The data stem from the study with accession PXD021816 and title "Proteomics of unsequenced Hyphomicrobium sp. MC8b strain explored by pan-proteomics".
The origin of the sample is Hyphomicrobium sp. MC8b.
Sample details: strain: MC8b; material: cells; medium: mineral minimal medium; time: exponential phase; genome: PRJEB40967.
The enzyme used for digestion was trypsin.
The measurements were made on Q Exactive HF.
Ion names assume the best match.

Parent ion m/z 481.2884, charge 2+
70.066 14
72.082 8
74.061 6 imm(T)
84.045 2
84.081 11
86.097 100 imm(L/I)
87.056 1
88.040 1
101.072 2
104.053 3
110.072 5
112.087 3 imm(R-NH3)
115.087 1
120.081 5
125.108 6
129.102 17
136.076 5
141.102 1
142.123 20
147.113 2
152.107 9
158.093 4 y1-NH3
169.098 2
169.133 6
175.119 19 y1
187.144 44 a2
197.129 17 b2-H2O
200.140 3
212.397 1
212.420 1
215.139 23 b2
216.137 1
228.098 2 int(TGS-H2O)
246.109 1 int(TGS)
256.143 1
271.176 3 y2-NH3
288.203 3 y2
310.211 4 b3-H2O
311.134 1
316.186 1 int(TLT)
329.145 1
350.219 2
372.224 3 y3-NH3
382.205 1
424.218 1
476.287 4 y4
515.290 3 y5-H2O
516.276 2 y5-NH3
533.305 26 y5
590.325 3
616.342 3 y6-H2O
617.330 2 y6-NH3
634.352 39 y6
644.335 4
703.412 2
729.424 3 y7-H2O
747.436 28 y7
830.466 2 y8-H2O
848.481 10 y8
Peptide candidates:
1. LTLTGSTLR | 50%
2. LTITGSTLR | 50%
The I/L forms fit the peaks equally well.
Measured neutral mass: 960.562 Da